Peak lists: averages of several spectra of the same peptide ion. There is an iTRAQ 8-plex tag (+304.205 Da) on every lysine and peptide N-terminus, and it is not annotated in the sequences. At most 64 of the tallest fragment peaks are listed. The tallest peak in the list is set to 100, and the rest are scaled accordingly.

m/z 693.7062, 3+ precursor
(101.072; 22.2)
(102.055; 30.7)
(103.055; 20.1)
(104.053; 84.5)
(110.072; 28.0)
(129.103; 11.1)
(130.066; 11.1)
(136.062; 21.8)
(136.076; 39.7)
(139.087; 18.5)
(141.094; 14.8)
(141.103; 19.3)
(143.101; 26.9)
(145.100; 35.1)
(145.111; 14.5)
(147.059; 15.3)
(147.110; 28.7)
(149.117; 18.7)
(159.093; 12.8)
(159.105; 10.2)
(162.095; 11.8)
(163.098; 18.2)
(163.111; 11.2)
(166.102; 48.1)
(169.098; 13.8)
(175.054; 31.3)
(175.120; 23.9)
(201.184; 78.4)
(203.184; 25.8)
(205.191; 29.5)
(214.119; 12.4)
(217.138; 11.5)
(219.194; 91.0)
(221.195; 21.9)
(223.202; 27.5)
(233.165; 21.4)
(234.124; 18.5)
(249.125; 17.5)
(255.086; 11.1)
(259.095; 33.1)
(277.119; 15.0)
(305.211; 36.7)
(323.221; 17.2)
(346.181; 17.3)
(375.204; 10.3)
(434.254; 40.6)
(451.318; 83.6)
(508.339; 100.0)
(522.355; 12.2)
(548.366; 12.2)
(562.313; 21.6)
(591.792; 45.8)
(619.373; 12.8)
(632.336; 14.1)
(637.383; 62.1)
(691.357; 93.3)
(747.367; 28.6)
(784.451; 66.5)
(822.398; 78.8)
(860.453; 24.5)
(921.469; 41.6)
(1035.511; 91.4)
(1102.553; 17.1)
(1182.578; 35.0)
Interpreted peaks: [(101.072, "imm. Q"), (102.055, "imm. E"), (104.053, "imm. M"), (214.119, "internal VN"), (249.125, "internal FE-CO"), (277.119, "internal FE"), (305.211, "cleaved tag"), (375.204, "internal NFL"), (434.254, "b1"), (451.318, "y1"), (508.339, "y2"), (562.313, "b2"), (619.373, "y3-H2O"), (637.383, "y3"), (691.357, "b3"), (784.451, "y4"), (822.398, "b4"), (921.469, "b5"), (1035.511, "b6"), (1182.578, "b7")]
Candidate: EQEMVNFLFEGK - confident, 99%
Modifications: only the fixed ones
Elemental formula: C80[13C]14H147N21[15N]2O27S
Matched intensity: 47%
Bond coverage: 11 of 11
From protein: Probable Fe(2+)-trafficking protein (yggX, P0A8P3)
Protein positions: 67-78

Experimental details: Sampled organism(s): Escherichia coli. For these spectra the fragmentation method was HCD.